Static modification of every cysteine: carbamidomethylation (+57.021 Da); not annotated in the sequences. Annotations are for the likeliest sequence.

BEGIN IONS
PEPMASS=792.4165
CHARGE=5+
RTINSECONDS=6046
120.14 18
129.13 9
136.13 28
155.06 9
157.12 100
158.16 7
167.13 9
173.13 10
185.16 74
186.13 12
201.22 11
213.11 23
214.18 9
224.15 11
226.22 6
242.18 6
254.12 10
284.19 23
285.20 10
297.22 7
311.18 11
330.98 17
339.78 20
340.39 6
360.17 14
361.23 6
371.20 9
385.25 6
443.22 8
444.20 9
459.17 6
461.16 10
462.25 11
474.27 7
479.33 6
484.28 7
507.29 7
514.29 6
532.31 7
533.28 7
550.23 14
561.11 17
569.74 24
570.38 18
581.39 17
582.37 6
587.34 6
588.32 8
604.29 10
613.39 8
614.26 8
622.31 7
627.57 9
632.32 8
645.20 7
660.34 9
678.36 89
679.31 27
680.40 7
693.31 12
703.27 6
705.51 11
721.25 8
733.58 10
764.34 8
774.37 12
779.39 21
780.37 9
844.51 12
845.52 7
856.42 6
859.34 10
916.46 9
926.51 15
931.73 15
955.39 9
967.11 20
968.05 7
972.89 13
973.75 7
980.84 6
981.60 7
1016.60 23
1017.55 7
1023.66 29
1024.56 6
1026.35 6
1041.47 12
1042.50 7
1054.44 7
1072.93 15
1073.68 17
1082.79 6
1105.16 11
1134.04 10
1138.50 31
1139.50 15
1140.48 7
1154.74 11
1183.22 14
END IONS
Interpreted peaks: {"371.20": "y3", "484.28": "y4", "581.39": "y5", "678.36": "y6", "339.78": "y6^2+", "779.39": "y7", "926.51": "y8", "1041.47": "y9", "1138.50": "y10", "613.39": "y11^2+", "705.51": "y13^2+", "185.16": "b2", "385.25": "b4", "967.11": "b19^2+", "1023.66": "b20^2+", "129.13": "y1-H2O", "660.34": "y6-H2O", "167.13": "b2-H2O", "157.12": "a2", "284.19": "y2 or b3", "120.14": "imm. F", "136.13": "imm. Y", "582.37": "y5 13C", "679.31": "y6 13C", "780.37": "y7 13C", "1042.50": "y9 13C"}
Candidates, best first:
* AIVTNDSGLMHVAAALDRPLVALYGPSSPDFTPPLSHK, 99%
Mods: none; Elemental formula: C178H281N47O53S; Calculated mass: 3957.0459 Da; Precursor error: +0.1 ppm; Precursor neutral mass: 3957.046 Da; Residues the ladder does not order: A1-I2, V3-T4, N5-P19, V21-G25, P26-S27, S36-K38

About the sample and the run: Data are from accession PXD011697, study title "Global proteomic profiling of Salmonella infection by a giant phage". Sample species: Salmonella phage SPN3US. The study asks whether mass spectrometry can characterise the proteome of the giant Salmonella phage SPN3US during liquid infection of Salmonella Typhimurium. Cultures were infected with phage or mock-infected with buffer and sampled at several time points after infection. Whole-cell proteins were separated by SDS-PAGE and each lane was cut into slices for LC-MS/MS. Recorded for this sample: material: cells; medium: M9CA medium with glucose. For digestion, trypsin was used. The peptides were measured on Orbitrap Fusion Lumos. Fragment tolerance: 0.5 m/z.